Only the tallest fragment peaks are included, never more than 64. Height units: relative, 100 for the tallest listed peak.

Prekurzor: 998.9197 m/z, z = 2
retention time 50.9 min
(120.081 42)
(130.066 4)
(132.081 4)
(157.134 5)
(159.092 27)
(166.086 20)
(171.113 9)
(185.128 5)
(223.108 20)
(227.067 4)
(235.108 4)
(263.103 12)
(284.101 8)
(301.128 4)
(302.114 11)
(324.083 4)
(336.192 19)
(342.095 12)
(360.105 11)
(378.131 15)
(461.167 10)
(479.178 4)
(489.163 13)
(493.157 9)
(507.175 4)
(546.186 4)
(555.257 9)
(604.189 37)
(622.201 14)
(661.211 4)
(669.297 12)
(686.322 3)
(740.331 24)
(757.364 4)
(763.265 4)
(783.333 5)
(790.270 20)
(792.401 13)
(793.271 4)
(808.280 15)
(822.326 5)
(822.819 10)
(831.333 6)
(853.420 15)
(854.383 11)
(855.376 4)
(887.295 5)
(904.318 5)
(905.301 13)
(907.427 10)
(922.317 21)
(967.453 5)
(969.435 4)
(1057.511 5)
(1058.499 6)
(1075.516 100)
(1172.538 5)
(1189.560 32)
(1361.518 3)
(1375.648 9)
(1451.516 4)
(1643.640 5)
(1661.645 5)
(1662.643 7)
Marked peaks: 166.086: y(1), 223.108: y(2), 336.192: y(3), 792.401: y(7), 907.427: y(8), 1075.516: y(10), 1189.560: y(11), 1375.648: y(12), 360.105: b(3), 507.175: b(4), 622.201: b(5), 808.280: b(6), 922.317: b(7), 1661.645: b(14), 831.333: b(14) 2+, 1057.511: y(10)-H2O, 1058.499: y(10)-NH3, 1172.538: y(11)-NH3, 227.067: b(2)-H2O, 342.095: b(3)-H2O, 489.163: b(4)-H2O, 604.189: b(5)-H2O, 790.270: b(6)-H2O, 904.318: b(7)-H2O, 905.301: b(7)-NH3, 1643.640: b(14)-H2O, 822.326: b(14)-H2O 2+, 822.819: b(14)-NH3 2+, 479.178: a(4), 157.134: internal-AI-CO, 171.113: internal-IG, 185.128: internal-AI, 235.108: internal-DF-CO, 263.103: internal-DF, 301.128: internal-WN, 302.114: internal-DW, 378.131: internal-DDF, 493.157: internal-DDFD, 669.297: internal-PADRDN, 120.081: imm. F, 159.092: imm. W, 1662.643: b(14) iso1
Leading candidate: EDDFDWNPADRDNAIGF
Confidence: 99%
Modified residues: none
Formula: C87H117N23O32
Monoisotopic mass: 1995.8235 Da
Matched intensity: 81%
Bond coverage: 10 of 16
Observed mass: 1995.825 Da
Order taken from the database: E1-D3, P8-A9, R11-A14

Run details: Material from Homo sapiens was analysed. Fragmentation by HCD.